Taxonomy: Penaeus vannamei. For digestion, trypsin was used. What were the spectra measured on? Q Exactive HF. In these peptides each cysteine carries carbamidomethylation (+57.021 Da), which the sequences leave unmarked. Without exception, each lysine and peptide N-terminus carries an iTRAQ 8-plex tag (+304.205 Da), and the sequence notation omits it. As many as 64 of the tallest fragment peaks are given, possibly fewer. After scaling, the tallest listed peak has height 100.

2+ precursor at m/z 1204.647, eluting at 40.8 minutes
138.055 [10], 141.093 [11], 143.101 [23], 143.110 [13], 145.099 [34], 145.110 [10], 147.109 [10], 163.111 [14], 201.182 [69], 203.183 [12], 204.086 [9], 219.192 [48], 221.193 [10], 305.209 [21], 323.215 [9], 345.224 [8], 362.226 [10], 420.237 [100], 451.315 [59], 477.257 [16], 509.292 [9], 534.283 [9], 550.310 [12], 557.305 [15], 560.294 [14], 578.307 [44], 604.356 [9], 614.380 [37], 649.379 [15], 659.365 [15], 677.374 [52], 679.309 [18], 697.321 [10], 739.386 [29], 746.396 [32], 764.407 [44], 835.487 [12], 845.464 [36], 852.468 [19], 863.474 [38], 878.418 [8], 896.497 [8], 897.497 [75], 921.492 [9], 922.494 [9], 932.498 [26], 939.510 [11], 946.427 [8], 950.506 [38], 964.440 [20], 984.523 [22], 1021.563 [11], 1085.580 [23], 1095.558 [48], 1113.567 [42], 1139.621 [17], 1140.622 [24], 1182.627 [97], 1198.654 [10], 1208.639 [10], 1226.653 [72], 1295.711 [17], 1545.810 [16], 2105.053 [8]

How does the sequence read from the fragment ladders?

Neutral mass 2407.279 Da (precursor m/z 1204.647, 2+).

From a start of water plus a proton (19.018), the y ions read from the C-terminal end:
y1 451.315: +432.297 = K(+304.21)
y2 614.380: +163.065 = Y
y? 897.497: +283.117 = a gap that may be P + W (this step gives no order)
y? 984.523: +87.026 = S
y? 1085.580: +101.057 = T
y? 1182.627: +97.047 = P
y? 1295.711: +113.084 = L/I
y? 1545.810: +250.099 = a gap that may be S + Y (this step gives no order)
From the final y ion to the full peptide (MH+): 862.48 = an open gap

b ions: N-terminus first, starting mass one proton (1.007):
b1 420.237: +419.230 = D with the terminal +304.21
b2 477.257: +57.020 = G
b3 578.307: +101.050 = T
b4 677.374: +99.067 = V
b5 764.407: +87.033 = S
b6 863.474: +99.067 = V
b7 950.506: +87.032 = S
b8 1113.567: +163.061 = Y
b9 1226.653: +113.086 = L/I

The steps fix DGTVSVSYLPTS[gap 283.117]YK, where a mass stands for residues that they leave open. L = Leu or Ile.

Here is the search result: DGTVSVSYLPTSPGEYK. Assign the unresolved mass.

PGE accounts for the 283.117 gap (calc. 283.117).
The peptide's calculated mass is 2407.273 Da.

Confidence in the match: 99%
Fragment assignments: 420.24 b1, 1182.63 y8, 897.50 y5, 1226.65 b9, 451.32 y1, 677.37 b4, 1095.56 b8-H2O, 578.31 b3, 764.41 b5, 1113.57 b8, 950.51 b7, 863.47 b6, 614.38 y2, 845.46 b6-H2O, 746.40 b5-H2O, 932.50 b7-H2O, 1085.58 y7, 984.52 y6, 305.21 whole tag, 1295.71 y9, 477.26 b2, 1545.81 y11, 659.37 b4-H2O, 649.38 a4, 560.29 b3-H2O, 550.31 a3, 1198.65 a9, 1208.64 b9-H2O